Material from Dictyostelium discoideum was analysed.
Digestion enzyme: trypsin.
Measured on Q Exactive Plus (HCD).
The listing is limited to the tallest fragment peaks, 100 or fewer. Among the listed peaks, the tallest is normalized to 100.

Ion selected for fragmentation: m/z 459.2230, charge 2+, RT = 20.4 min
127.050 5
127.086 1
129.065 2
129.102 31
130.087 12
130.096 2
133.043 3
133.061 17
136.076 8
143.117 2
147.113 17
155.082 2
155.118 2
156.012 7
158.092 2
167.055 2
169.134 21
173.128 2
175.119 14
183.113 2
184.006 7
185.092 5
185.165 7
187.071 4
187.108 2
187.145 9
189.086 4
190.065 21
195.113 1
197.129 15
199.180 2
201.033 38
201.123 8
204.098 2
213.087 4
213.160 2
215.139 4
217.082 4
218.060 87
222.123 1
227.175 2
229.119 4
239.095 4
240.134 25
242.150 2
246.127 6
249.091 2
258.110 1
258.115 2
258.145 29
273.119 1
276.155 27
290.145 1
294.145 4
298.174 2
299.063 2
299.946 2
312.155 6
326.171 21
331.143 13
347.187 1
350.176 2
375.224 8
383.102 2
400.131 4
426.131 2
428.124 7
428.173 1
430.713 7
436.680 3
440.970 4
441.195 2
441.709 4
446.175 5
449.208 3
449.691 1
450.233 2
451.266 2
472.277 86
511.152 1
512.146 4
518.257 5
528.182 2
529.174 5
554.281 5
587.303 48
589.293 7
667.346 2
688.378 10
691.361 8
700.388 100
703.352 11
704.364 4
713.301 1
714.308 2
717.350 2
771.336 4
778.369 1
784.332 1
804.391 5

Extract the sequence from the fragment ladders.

With a charge of 2+, the precursor at m/z 459.2230 amounts to 916.431 Da as a neutral molecule.

y-ion series, C-terminus onward, starting at 19.018 (water plus a proton):
y1 147.113: +128.095 = K
y2 276.155: +129.042 = E
y3 375.224: +99.069 = V
y4 472.277: +97.053 = P
y5 587.303: +115.026 = D
y6 700.388: +113.085 = L/I
Intact peptide (MH+) less the final y ion: 217.05 = possibly C(+57.02) + G (order not shown)

b ladder from the N-terminus, baseline proton = 1.007:
b2 218.060: +217.053 = possibly C(+57.02) + G (order not shown)
b3 331.143: +113.083 = L/I
b4 446.175: +115.032 = D
b 771.336: +325.161 = a gap, left open
Spacing between the final b ion and MH+ minus water: 128.09 = K

That gives [217.053 Da]LDPVEK; these steps do not settle the rest. I and L are not distinguished.

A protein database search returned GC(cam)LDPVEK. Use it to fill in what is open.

217.053 = GC(cam) (calculated 217.052)
Calculated mass 916.432 Da; observed 916.431 Da.

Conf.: confident
Peak annotations:
129.102	y1-H2O
130.087	y1-NH3
133.043	imm. C(cam)
147.113	y1
169.134	int(PV-CO)
185.092	int(DP-CO)
190.065	a2
197.129	int(PV)
201.123	int(LD-CO)
213.087	int(DP)
218.060	b2
229.119	int(LD)
258.145	y2-H2O
276.155	y2
312.155	int(DPV)
326.171	int(LDP)
331.143	b3
375.224	y3
430.713	y7++
441.195	int(DPVE)
446.175	b4
472.277	y4
587.303	y5
700.388	y6
771.336	b7